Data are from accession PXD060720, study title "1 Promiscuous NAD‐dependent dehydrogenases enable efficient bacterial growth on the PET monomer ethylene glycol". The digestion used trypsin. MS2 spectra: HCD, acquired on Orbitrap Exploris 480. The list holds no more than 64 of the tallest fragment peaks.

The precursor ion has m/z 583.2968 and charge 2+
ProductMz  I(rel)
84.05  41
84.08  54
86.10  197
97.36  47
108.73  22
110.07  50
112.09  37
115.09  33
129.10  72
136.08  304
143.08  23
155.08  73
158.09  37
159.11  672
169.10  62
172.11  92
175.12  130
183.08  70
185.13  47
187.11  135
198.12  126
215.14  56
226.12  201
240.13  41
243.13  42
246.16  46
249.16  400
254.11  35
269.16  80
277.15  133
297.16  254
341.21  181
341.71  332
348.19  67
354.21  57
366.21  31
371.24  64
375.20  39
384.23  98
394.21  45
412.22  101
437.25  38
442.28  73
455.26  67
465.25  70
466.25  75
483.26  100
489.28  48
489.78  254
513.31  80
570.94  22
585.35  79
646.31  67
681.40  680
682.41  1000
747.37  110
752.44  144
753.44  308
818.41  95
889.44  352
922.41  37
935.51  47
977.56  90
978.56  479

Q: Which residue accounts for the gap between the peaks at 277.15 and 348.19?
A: Observed difference: 71.04. Matching residue: alanine (A). Residue mass: 71.04.

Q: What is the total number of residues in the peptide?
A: Residues: 11.

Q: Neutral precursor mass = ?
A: Taking the proton mass 1.00728 off the m/z and then multiplying by 2 gives 1164.579 Da.

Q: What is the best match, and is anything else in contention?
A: YIAATGVDEAR
Reliability: 99%

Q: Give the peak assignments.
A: 249.16 a2, 889.44 y9, 136.08 immonium Y, 86.10 immonium L/I, 277.15 b2, 175.12 y1, 747.37 y7, 818.41 y8, 348.19 b3, 646.31 y6, 246.16 y2, 84.05 immonium E-H2O, 375.20 y3, 112.09 immonium R-NH3, 158.09 y1-NH3

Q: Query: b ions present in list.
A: b2 and b3.

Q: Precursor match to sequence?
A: The computed m/z is 583.2960; the error is therefore +1.3 ppm.